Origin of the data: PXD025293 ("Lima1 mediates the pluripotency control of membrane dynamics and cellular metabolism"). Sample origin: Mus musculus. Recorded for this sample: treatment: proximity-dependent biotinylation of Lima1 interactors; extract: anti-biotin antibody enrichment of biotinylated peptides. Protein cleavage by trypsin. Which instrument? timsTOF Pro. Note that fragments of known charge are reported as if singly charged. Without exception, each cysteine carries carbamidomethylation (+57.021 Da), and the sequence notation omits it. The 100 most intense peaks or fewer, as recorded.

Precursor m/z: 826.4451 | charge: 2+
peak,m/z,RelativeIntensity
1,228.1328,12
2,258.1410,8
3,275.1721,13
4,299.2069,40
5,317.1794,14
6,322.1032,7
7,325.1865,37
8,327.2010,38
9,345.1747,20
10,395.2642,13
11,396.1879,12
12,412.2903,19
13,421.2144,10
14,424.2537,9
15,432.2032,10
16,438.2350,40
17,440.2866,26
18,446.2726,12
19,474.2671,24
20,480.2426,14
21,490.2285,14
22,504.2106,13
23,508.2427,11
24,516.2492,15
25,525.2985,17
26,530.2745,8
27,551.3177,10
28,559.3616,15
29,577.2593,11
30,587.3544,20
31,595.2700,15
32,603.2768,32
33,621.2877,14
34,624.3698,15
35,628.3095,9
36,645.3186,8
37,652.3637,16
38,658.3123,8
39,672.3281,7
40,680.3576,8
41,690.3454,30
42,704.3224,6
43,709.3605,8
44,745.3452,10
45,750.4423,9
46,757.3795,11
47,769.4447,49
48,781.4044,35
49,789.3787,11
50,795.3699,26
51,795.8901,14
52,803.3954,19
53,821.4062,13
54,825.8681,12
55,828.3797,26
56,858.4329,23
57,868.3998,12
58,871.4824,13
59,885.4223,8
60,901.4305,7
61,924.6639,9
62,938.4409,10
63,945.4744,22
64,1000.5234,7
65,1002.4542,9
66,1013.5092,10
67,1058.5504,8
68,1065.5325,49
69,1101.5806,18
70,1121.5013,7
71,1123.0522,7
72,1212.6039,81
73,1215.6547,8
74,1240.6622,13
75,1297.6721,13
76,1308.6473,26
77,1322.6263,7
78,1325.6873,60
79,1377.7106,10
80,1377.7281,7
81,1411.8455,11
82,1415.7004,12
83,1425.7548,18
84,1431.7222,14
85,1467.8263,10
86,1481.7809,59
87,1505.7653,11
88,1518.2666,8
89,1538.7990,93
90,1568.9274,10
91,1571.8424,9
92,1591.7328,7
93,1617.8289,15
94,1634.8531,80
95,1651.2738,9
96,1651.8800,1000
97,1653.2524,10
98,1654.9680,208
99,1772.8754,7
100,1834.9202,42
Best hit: IGGVIFFHETLYQK
Confidence in the match: almost certain, 99%
Calculated monoisotopic mass: 1650.8770 Da; Source protein: Fructose-bisphosphate aldolase C (Aldoc, P05063); Organism: Mus musculus; Termini: one end was not made by the enzyme
Marked peaks:
275.1721 → y(2)
438.2350 → y(3)
551.3177 → y(4)
652.3637 → y(5)
781.4044 → y(6)
1065.5325 → y(8)
1212.6039 → y(9)
1325.6873 → y(10)
1481.7809 → y(12)
1538.7990 → y(13)
228.1328 → b(3)
327.2010 → b(4)
440.2866 → b(5)
587.3544 → b(6)
871.4824 → b(8)
1000.5234 → b(9)
1101.5806 → b(10)
1377.7106 → b(12)
1505.7653 → b(13)
258.1410 → y(2)-NH3
421.2144 → y(3)-NH3
901.4305 → y(7)-NH3
1308.6473 → y(10)-NH3
680.3576 → b(12)-H2O^2
299.2069 → a(4)
412.2903 → a(5)
559.3616 → a(6)
1651.8800 → parent
432.2032 → int FFH